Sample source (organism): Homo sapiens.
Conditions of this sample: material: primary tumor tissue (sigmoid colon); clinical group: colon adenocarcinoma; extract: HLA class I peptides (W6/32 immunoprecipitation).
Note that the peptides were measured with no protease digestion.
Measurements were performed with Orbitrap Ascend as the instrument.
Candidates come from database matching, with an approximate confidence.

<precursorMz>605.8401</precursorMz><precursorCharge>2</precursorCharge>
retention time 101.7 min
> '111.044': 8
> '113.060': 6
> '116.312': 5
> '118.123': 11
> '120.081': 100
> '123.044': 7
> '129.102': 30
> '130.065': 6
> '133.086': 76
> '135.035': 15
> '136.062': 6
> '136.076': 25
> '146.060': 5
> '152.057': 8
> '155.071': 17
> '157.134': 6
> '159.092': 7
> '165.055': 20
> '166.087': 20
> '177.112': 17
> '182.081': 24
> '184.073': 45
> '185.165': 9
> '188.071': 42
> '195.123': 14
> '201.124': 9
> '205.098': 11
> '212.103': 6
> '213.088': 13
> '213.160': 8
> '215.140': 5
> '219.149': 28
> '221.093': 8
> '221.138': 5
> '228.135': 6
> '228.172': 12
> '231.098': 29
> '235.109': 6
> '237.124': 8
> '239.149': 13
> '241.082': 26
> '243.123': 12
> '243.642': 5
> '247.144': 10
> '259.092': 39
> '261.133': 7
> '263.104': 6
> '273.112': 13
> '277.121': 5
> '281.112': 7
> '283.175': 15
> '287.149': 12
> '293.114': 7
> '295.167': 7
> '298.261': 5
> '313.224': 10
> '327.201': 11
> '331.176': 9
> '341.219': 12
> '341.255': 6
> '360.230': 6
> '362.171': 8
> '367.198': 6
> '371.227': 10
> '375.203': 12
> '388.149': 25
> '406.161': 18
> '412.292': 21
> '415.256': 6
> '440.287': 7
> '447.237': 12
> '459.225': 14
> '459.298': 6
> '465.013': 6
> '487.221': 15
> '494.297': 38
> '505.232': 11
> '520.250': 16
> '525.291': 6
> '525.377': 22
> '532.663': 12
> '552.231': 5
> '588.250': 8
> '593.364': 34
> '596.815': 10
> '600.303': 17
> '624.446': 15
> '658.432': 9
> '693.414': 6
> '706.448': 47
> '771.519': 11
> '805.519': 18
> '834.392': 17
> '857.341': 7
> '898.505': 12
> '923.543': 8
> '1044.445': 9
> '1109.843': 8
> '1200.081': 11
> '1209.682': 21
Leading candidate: EEFVIVKALY
Probability: 99%
Close rivals: none
Formula: C59H91N11O16; Mass error: +0.9 ppm; Explained intensity: 36%; Cleavages seen: 7 of 9; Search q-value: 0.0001; From protein: Phosphoinositide 3-kinase regulatory subunit 4 (PIK3R4, Q99570); Residues: 628-637
Assigned peaks: 120.08 is imm. F; 136.08 is imm. Y; 182.08 is y1+; 231.10 is a2+; 241.08 is b2-H2O+; 259.09 is b2+; 295.17 is y2+; 313.22 is internal KAL; 341.26 is internal IVK; 360.23 is internal FVI; 388.15 is b3-H2O+; 406.16 is b3+; 412.29 is internal IVKA; 459.30 is internal FVIV; 487.22 is b4-H2O+; 494.30 is y4+; 505.23 is b4+; 593.36 is y5+; 600.30 is b5-H2O+; 706.45 is y6+; 805.52 is y7+; 898.51 is b8-H2O+